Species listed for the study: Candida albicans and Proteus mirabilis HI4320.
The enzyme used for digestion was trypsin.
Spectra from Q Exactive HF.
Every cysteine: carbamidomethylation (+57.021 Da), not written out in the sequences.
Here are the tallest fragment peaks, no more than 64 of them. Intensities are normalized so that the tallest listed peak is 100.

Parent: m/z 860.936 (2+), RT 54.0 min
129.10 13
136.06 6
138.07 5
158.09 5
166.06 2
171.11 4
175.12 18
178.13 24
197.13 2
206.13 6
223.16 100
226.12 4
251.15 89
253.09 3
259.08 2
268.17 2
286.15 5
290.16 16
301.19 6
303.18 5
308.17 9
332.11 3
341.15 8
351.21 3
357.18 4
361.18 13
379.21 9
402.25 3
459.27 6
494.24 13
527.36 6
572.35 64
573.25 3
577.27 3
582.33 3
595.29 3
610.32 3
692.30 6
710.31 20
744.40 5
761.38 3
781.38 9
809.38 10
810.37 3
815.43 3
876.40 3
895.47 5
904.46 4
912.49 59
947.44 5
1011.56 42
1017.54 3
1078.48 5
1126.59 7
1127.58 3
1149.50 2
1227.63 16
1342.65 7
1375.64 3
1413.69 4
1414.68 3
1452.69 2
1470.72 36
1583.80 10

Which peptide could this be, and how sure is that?
HLGADTDVPAGDIGVGAR 0.99

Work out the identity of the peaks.
158.09 is y1-NH3; 171.11 is internal LG; 175.12 is y1; 197.13 is internal VP; 223.16 is a2; 226.12 is internal PAG; 251.15 is b2; 268.17 is internal VPA; 286.15 is y3-NH3; 290.16 is b3-H2O; 303.18 is y3; 308.17 is b3; 332.11 is internal DTD; 341.15 is internal PAGD; 351.21 is a4; 357.18 is internal LGAD; 379.21 is b4; 402.25 is y4; 459.27 is y5; 494.24 is b5; 572.35 is y6; 577.27 is b6-H2O; 595.29 is b6; 692.30 is b7-H2O; 710.31 is b7; 744.40 is y8; 781.38 is a8; 809.38 is b8; 815.43 is y9; 895.47 is y10-NH3; 912.49 is y10; 1011.56 is y11; 1126.59 is y12; 1149.50 is b12; 1227.63 is y13; 1342.65 is y14; 1413.69 is y15; 1452.69 is y16-H2O; 1470.72 is y16; 1583.80 is y17